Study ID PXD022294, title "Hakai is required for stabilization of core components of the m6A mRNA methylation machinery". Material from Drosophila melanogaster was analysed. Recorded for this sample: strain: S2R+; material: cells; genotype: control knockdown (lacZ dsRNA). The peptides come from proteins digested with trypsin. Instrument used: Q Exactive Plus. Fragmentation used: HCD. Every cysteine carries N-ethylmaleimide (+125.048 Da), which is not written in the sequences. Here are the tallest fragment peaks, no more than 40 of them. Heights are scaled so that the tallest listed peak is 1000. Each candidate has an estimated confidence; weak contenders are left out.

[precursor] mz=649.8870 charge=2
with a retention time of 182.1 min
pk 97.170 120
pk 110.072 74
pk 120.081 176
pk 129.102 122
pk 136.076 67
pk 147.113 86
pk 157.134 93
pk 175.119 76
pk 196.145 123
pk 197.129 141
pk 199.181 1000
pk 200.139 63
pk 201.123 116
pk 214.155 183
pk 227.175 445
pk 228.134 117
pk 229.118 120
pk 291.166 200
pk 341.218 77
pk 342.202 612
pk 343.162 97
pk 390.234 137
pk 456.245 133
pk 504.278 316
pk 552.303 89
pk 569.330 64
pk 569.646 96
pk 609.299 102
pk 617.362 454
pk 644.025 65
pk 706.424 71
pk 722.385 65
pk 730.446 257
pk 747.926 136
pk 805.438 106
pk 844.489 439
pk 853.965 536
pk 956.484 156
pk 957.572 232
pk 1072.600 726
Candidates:
1. LLDLNLINVGSK (confidence 0.99)
Calculated mass: 1297.7606 Da
Error: -0.8 ppm
Explained intensity: 71%
Cleavages seen: 9 of 11
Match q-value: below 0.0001
From protein: Nucleolar complex protein 1 (Noc1, Q9VTE6)
Observed mass: 1297.759 Da
Peaks accounted for: 147.11 y1, 291.17 y3, 390.23 y4, 504.28 y5, 617.36 y6, 730.45 y7, 844.49 y8, 957.57 y9, 1072.60 y10, 227.18 b2, 342.20 b3, 569.33 b5, 129.10 y1-H2O, 552.30 b5-NH3, 199.18 a2, 200.14 int. LN-CO, 201.12 int. LD-CO, 228.13 int. LN, 229.12 int. LD, 341.22 int. LNL, 343.16 int. DLN, 456.25 int. LDLN